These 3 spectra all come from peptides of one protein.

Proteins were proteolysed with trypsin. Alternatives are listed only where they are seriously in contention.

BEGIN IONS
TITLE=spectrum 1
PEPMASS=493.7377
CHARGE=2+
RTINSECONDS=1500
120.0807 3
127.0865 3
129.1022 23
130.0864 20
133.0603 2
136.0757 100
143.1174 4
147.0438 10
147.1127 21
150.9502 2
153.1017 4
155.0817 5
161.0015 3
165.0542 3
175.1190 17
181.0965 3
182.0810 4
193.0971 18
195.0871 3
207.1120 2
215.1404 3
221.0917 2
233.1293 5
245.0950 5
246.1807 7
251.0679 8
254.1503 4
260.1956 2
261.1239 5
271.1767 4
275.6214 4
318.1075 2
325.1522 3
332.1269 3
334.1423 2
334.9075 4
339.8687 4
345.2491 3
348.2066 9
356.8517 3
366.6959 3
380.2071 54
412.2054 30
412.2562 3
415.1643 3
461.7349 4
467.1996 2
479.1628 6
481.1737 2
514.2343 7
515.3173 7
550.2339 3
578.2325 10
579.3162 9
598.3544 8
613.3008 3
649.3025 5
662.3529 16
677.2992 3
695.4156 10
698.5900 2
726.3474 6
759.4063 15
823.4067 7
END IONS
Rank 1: YPM[Oxidation]SM[Oxidation]VVK 99%
Identified fragments:
y1-H2O: 129.1022
y1-NH3: 130.0864
Y immonium: 136.0757
y1: 147.1127
a2: 233.1293
y2: 246.1807
b2: 261.1239
internal-PM[Oxidation]S: 332.1269
internal-SM[Oxidation]V: 334.1423
y3: 345.2491
y7-CH4SO²⁺: 380.2071
y7²⁺: 412.2054
precursor-CH4SO²⁺: 461.7349
internal-PM[Oxidation]SM[Oxidation]: 479.1628
y5-CH4SO: 515.3173
internal-PM[Oxidation]SM[Oxidation]V: 578.2325
y5: 579.3162
y6-CH4SO: 662.3529
b6-CH4SO: 677.2992
y6: 726.3474
y7-CH4SO: 759.4063
y7: 823.4067

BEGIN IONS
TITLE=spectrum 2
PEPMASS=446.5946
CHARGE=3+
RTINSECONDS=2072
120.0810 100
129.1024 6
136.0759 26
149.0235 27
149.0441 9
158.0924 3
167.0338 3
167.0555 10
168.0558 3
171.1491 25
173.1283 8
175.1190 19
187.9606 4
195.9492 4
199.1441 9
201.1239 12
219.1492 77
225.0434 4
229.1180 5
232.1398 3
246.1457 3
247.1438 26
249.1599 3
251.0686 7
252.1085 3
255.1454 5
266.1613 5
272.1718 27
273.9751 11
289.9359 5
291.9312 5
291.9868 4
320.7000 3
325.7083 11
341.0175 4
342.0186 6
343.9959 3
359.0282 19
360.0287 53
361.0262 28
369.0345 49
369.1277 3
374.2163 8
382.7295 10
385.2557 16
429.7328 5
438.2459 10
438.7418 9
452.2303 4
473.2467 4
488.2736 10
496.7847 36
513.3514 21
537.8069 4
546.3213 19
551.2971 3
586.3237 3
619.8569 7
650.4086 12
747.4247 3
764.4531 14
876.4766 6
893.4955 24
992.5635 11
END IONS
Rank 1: VFVVENHKLPR 99%
Identified fragments:
F immonium: 120.0810
y1-NH3: 158.0924
internal-VV-CO: 171.1491
y1: 175.1190
internal-VV: 199.1441
internal-VE-CO: 201.1239
a2: 219.1492
internal-VE: 229.1180
b2: 247.1438
internal-NH: 252.1085
y2-NH3: 255.1454
internal-HK: 266.1613
y2: 272.1718
y5²⁺: 325.7083
y6-NH3²⁺: 374.2163
y6²⁺: 382.7295
y3: 385.2557
y7-H2O²⁺: 438.2459
y7-NH3²⁺: 438.7418
y8-NH3²⁺: 488.2736
y8²⁺: 496.7847
y4: 513.3514
y9-NH3²⁺: 537.8069
y9²⁺: 546.3213
y10²⁺: 619.8569
y5: 650.4086
y6-NH3: 747.4247
y6: 764.4531
y7-NH3: 876.4766
y7: 893.4955
y8: 992.5635

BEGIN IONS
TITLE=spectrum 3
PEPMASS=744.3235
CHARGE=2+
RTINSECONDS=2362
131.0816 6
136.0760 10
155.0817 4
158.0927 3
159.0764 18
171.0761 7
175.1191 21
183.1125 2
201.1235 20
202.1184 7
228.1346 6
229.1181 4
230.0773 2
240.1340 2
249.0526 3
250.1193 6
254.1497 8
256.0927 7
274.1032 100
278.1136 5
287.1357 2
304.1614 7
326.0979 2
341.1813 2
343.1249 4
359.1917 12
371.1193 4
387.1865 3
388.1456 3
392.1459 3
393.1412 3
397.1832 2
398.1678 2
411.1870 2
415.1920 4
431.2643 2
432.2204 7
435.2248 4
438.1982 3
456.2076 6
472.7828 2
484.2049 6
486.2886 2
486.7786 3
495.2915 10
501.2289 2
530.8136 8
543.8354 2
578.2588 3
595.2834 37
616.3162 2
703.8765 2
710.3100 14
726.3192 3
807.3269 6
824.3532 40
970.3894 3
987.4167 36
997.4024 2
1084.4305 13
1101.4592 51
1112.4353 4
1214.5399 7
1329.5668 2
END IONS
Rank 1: TGDINYNDYQER 99%
Identified fragments:
a2: 131.0816
Y immonium: 136.0760
y1-NH3: 158.0927
b2: 159.0764
y1: 175.1191
internal-DI-CO: 201.1235
internal-IN: 228.1346
internal-DI: 229.1181
internal-ND: 230.0773
internal-NY-CO: 250.1193
b3-H2O: 256.0927
b3: 274.1032
internal-NY: 278.1136
y2-NH3: 287.1357
y2: 304.1614
a4: 359.1917
b4: 387.1865
internal-YND: 393.1412
y3-NH3: 415.1920
y3: 432.2204
b5-NH3: 484.2049
b5: 501.2289
y4-NH3: 578.2588
y4: 595.2834
y5: 710.3100
y6-NH3: 807.3269
y6: 824.3532
y7-NH3: 970.3894
y7: 987.4167
y8-NH3: 1084.4305
y8: 1101.4592
y9: 1214.5399
y10: 1329.5668

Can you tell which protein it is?
Zn-dependent peptidase (GCM10007049_28900, A0A918UUJ1, Echinicola pacifica).

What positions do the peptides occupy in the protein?
VFVVENHKLPR (34-44), TGDINYNDYQER (614-625), YPMSMVVK (630-637).

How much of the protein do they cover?
5% of the protein: 31 of 664 residues.